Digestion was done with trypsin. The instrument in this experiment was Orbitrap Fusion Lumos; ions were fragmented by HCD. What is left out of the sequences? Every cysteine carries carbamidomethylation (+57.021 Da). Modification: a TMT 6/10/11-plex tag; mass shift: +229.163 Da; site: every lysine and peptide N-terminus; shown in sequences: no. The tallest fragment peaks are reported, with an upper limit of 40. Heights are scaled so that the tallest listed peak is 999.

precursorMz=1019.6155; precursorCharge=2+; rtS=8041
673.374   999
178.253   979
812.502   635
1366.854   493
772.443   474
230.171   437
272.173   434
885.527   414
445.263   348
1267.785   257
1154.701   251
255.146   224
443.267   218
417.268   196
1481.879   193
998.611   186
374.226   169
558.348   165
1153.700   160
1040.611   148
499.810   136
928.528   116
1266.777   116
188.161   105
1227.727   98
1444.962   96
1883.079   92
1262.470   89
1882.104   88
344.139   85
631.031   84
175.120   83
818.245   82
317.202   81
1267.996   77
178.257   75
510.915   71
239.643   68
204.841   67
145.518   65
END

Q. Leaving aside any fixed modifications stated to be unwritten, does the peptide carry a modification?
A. No modifications to list.

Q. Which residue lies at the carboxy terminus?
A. R, that is, arginine.

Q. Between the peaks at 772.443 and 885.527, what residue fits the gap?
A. The spacing of 113.084 matches leucine or isoleucine (L/I), whose residue mass is 113.084.

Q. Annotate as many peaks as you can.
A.
  175.120 y1 +R
  272.173 y2 +P
  812.502 y8
  1040.611 y10 +ID
  1153.700 y11 +I
  1266.777 y12 +I
  317.202 b1 +S
  374.226 b2 +G
  445.263 b3 +A
  558.348 b4 +I
  673.374 b5 +D
  772.443 b6 +V
  885.527 b7 +I
  998.611 b8 +I
  255.146 y2-NH3
  417.268 a3
  230.171 cleaved tag

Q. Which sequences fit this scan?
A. SGAIDVIIIDSVAALVPR
Assignment confidence: 0.99
Competing matches: none found

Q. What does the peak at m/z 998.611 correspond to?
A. m/z 998.611 is labelled b8, which refers to the first 8 residues (SGAIDVII), charge 1+.